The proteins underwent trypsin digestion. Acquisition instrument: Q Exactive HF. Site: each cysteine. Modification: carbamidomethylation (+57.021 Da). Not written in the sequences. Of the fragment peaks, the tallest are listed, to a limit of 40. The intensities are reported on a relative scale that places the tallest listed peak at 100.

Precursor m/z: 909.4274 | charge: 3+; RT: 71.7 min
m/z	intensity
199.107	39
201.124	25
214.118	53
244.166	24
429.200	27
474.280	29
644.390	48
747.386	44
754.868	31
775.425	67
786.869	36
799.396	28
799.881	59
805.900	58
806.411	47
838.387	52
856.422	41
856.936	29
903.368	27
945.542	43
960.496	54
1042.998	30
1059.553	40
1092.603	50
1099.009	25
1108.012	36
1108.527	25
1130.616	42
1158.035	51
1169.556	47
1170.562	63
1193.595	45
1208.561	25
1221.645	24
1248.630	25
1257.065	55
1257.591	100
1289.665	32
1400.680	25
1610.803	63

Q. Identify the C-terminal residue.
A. R = arginine.

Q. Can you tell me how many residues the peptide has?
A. It has 24 residues.

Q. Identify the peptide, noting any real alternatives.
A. VNPTTEDEETPEYEFGIMGLGNKR
Confidence: 0.99
Other candidates: -

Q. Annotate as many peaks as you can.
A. y4 (474.280) | y6 (644.390) | y7 (775.425) | y9 (945.542) | y10 (1092.603) | y11 (1221.645) | y14 (1610.803) | y14++ (805.900) | y15++ (856.422) | y18++ (1042.998) | y20++ (1158.035) | y21++ (1208.561) | y22++ (1257.065) | y22+++ (838.387) | b2 (214.118) | y19-NH3++ (1099.009) | PTTE internal (429.200)